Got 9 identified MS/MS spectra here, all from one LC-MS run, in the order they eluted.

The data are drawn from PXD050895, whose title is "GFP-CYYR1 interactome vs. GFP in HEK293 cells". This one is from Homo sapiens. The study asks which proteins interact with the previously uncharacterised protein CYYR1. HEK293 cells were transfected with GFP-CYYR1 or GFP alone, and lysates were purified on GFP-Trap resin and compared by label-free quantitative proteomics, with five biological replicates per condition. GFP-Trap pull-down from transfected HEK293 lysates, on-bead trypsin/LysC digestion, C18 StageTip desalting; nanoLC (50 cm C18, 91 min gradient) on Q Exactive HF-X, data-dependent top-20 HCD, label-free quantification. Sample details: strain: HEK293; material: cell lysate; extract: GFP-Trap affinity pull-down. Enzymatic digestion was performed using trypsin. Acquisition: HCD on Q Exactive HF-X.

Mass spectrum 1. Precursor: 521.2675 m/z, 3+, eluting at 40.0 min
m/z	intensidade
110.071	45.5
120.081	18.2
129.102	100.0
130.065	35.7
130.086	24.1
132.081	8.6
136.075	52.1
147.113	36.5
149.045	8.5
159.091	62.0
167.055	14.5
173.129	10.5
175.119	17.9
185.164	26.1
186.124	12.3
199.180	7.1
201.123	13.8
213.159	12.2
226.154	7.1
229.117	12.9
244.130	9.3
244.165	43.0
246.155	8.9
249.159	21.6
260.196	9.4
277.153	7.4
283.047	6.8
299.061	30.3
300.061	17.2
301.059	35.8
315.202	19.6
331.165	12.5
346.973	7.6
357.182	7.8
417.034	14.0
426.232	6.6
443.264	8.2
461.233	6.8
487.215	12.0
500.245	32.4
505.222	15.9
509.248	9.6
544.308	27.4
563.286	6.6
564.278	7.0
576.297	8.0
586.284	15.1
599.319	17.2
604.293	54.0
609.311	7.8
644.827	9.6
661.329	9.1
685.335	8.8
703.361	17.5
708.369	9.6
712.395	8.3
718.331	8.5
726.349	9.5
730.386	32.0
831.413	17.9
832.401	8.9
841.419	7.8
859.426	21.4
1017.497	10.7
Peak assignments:
147.113,y_1
244.165,y_2
315.202,y_3
443.264,y_4
544.308,y_5
730.386,y_6
859.426,y_7
244.130,b_2
331.165,b_3
505.222,b_5
604.293,b_6
703.361,b_7
832.401,b_8
129.102,y_1-H2O
130.086,y_1-NH3
226.154,y_2-H2O
426.232,y_4-NH3
357.182,y_6-NH3^2
841.419,y_7-H2O
487.215,b_5-H2O
586.284,b_6-H2O
576.297,a_6
159.091,imm. W
Peptide candidates:
* KDSSSVVEWTQAPK 0.99

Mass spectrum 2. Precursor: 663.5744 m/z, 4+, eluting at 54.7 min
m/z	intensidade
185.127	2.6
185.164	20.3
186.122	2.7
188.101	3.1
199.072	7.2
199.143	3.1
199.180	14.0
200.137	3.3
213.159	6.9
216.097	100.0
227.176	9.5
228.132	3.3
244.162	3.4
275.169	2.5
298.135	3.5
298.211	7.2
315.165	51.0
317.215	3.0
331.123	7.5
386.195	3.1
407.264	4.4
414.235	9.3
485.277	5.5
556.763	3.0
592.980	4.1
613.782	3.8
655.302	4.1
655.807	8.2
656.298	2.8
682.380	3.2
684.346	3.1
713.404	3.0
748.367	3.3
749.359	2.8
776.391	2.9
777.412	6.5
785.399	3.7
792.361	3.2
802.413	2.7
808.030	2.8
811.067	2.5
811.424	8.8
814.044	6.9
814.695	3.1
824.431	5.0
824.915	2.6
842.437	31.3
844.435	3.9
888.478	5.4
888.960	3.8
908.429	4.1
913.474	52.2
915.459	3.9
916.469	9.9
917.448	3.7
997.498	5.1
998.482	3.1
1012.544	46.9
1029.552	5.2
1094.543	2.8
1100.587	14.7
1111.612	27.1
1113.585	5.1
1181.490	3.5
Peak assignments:
275.169,y_2
777.412,y_6
1094.543,y_8
213.159,b_2
713.404,b_6
842.437,b_7
186.122,y_3-NH3^2
824.431,b_7-H2O
185.164,a_2
Peptide candidates:
* VIETNRENDKQETWMLM(ox)ELQK 0.85
* VIETNRENDKQETWM(ox)LMELQK 0.05
The site of the modification is ambiguous.
Looks chimeric with: SQVVAGTNYFIK [z=2] - b_2 216.097, b_3 315.165, y_3 407.264, b_4 414.235, y_8 913.474, y_9 1012.544, y_10 1111.612

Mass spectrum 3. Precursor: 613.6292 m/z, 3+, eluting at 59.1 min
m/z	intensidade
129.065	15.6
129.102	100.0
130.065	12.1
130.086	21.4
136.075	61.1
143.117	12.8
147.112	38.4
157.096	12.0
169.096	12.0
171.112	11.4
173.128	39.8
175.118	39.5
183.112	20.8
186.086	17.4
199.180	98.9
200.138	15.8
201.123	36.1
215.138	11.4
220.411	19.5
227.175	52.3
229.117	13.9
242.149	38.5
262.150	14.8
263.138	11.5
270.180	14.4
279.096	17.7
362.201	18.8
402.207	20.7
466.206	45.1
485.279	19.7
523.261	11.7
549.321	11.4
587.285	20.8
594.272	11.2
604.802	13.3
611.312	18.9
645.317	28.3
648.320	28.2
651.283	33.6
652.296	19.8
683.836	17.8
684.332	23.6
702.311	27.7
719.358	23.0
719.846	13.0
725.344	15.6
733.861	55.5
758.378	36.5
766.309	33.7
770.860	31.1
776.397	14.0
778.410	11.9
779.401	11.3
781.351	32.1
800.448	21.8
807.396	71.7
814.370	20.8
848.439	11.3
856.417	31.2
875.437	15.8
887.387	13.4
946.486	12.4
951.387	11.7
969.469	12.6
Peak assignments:
175.118,y_1
262.150,y_2
466.206,y_4
594.272,y_5
651.283,y_6
766.309,y_7
951.387,y_9
157.096,b_2
270.180,b_3
402.207,y_4-CH4SO
587.285,y_6-CH4SO
702.311,y_7-CH4SO
758.378,b_7-NH3
129.102,a_2
136.075,imm. Y
Peptide candidates:
* GVIQVYDLGQDGQGM(ox)SR 0.99

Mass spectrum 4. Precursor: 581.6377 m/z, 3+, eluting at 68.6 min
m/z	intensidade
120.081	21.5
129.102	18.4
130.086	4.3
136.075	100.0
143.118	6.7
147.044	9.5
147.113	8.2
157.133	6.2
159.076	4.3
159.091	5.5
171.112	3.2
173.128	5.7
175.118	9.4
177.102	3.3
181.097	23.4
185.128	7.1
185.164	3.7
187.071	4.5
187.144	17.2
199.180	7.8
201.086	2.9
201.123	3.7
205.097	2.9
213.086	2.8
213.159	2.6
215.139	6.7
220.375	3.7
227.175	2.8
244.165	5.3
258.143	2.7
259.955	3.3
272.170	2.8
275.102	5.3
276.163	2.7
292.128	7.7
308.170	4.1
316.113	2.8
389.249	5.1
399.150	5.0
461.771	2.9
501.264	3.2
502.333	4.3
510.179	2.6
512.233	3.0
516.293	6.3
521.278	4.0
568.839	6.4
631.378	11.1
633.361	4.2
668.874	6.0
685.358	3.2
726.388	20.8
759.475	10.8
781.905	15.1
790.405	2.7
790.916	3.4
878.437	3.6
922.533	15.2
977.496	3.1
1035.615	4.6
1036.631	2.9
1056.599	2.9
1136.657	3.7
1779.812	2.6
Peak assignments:
175.118,y_1
276.163,y_2
389.249,y_3
502.333,y_4
631.378,y_5
759.475,y_6
922.533,y_7
461.771,y_7^2
1035.615,y_8
1136.657,y_9
568.839,y_9^2
633.361,y_10^2
668.874,y_11^2
726.388,y_12^2
790.405,y_13^2
292.128,b_2
781.905,y_13-NH3^2
275.102,b_2-NH3
159.076,internal DA-CO
187.071,internal DA
187.144,internal TL-CO
199.180,internal IL-CO
201.086,internal AE
215.139,internal TL
227.175,internal IL
258.143,internal KE
316.113,internal DAE
136.075,imm. Y
Peptide candidates:
* YQDAETLYKEILTR 0.99

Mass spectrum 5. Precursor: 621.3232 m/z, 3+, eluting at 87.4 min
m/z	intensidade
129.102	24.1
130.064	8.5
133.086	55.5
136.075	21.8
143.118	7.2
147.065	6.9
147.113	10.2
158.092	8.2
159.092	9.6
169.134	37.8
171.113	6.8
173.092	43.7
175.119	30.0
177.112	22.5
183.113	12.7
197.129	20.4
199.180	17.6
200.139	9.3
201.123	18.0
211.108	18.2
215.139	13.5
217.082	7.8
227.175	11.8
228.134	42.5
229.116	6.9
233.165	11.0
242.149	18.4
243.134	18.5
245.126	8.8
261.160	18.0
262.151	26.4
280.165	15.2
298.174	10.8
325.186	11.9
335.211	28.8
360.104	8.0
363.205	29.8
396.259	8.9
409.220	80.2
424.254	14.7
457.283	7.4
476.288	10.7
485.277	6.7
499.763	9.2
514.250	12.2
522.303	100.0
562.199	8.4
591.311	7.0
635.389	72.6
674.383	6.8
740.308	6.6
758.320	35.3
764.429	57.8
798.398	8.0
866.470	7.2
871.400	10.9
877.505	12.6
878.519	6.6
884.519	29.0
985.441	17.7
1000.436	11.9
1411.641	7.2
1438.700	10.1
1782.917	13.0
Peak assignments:
175.119,y_1
262.151,y_2
409.220,y_3
522.303,y_4
635.389,y_5
764.429,y_6
877.505,y_7
1438.700,y_12
228.134,b_2
325.186,b_3
424.254,b_4
985.441,b_9
158.092,y_1-NH3
245.126,y_2-NH3
211.108,b_2-NH3
200.139,a_2
396.259,a_4
169.134,internal PV-CO
183.113,internal VT-H2O
197.129,internal PV
199.180,internal II-CO
201.123,internal VT
215.139,internal LE-CO
217.082,internal TD
227.175,internal II
229.116,internal DL
233.165,internal IF-CO
243.134,internal LE
261.160,internal IF
280.165,internal PVT-H2O
298.174,internal PVT
360.104,internal DED
514.250,internal PVTTD
Peptide candidates:
* LNPVTTDEDLEIIFSR 0.99

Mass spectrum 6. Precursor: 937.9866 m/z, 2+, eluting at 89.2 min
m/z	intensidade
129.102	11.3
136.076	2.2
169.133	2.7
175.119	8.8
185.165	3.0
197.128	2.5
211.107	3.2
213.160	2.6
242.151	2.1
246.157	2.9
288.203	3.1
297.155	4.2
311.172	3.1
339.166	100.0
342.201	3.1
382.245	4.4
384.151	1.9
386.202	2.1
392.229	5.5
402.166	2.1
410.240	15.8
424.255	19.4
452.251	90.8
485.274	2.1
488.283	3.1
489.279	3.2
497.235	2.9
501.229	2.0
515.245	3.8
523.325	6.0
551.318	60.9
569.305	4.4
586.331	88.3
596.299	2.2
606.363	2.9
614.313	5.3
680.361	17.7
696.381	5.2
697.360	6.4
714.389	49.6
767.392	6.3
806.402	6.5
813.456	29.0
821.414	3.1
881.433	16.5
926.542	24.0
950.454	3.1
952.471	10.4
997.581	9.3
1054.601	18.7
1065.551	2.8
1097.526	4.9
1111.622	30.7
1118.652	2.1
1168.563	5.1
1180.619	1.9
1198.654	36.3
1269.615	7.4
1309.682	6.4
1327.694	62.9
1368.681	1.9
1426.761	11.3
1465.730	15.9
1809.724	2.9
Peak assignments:
175.119,y_1
246.157,y_2
488.283,y_4
821.414,y_7
950.454,y_8
1097.526,y_9
1168.563,y_10
1269.615,y_11
1368.681,y_12
1465.730,y_13
297.155,b_3
410.240,b_4
606.363,b_6
392.229,b_4-H2O
489.279,b_5-H2O
806.402,b_15-H2O^2
382.245,a_4
Peptide candidates:
* (pyro)-QGKLPVTAFEAFDLEAR 0.90

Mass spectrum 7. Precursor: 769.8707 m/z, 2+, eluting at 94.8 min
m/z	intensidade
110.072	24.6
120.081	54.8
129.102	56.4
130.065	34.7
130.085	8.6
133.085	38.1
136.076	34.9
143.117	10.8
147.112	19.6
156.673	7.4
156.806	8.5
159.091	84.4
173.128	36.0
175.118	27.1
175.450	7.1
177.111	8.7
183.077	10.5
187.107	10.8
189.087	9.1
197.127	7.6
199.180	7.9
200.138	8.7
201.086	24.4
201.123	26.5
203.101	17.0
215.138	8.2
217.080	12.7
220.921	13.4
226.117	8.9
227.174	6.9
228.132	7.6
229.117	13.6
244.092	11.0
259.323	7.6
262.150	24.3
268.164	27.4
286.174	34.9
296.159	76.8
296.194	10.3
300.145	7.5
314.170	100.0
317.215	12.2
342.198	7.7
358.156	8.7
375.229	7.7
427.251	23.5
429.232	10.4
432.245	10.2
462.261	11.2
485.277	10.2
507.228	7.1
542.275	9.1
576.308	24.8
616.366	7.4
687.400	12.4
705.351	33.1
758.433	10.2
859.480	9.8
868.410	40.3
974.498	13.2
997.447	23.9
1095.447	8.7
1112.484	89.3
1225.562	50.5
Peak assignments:
175.118,y_1
262.150,y_2
375.229,y_3
462.261,y_4
576.308,y_5
705.351,y_6
868.410,y_7
997.447,y_8
1112.484,y_9
1225.562,y_10
201.086,b_2
314.170,b_3
427.251,b_4
542.275,b_5
1095.447,y_9-NH3
183.077,b_2-H2O
296.159,b_3-H2O
286.174,a_3
173.128,internal SI-CO
199.180,internal IL-CO
201.123,internal SI
227.174,internal IL
229.117,internal LD
244.092,internal EN
342.198,internal ILD
358.156,internal LDE
429.232,internal SILD
136.076,imm. Y
Peptide candidates:
* (ac)-ASILDEYENSLSR 0.99

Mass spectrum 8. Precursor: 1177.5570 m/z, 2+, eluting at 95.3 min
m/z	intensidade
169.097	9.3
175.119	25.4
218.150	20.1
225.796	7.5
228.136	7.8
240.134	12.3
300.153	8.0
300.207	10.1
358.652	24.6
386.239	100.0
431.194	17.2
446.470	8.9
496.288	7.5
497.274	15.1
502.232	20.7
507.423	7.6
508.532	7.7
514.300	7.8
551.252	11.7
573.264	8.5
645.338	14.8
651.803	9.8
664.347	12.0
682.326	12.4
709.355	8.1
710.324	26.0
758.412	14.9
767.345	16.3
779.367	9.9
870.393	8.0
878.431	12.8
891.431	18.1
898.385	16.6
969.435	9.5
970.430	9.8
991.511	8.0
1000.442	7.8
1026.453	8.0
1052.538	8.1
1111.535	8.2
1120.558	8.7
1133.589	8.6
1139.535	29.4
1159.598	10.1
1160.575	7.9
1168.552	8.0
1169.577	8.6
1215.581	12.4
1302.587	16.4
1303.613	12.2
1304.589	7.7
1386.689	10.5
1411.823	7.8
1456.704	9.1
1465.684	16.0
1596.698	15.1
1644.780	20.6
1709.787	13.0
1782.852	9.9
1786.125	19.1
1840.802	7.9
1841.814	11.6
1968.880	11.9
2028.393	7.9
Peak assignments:
218.150,y_2
386.239,y_4
514.300,y_5
645.338,y_6
758.412,y_7
1052.538,y_9
1215.581,y_10
1456.704,y_13
1644.780,y_15
891.431,y_16^2
431.194,b_4
502.232,b_5
573.264,b_6
710.324,b_7
767.345,b_8
898.385,b_9
969.435,b_10
1026.453,b_11
1139.535,b_12
1302.587,b_13
651.803,b_13^2
1465.684,b_14
1596.698,b_15
1709.787,b_16
1840.802,b_17
1968.880,b_18
497.274,y_5-NH3
682.326,a_7
870.393,a_9
1111.535,a_12
1168.552,prec-H2O^2
169.097,internal PA
228.136,internal VGA
240.134,internal PAA
970.430,b_10 13C
1841.814,b_17 13C
Peptide candidates:
* (pyro)-QYVGAAHGMAGIYYMLMQPAAK 0.99

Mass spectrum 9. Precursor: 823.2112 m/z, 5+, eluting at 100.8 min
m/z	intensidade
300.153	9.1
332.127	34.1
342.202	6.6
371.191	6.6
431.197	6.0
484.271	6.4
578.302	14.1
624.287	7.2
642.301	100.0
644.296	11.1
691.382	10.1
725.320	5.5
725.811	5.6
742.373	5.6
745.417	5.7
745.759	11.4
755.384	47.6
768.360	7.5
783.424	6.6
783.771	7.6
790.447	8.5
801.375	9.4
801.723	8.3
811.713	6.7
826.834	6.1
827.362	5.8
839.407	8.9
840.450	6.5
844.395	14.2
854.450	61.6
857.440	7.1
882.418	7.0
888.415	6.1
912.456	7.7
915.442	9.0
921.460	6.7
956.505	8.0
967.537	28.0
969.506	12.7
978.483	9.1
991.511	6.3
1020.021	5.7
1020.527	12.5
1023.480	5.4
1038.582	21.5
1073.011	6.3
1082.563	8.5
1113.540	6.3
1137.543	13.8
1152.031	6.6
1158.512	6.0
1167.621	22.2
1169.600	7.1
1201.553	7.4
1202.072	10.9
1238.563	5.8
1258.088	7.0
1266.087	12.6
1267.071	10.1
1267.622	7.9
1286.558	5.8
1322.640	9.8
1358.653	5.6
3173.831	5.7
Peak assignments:
642.301,y_5
755.384,y_6
854.450,y_7
967.537,y_8
484.271,y_8^2
1038.582,y_9
1167.621,y_10
745.417,y_19^3
783.424,y_21^3
332.127,b_3
431.197,b_4
1158.512,b_10
1286.558,b_11
725.320,b_12^2
1238.563,b_22^2
1322.640,b_35^3
578.302,y_5-CH4SO
300.153,internal VEA
342.202,internal ELV
371.191,internal IQE
Peptide candidates:
* AMEVDERPTEQYSDIGGLDKQIQELVEAIVLPM(ox)NHK 0.90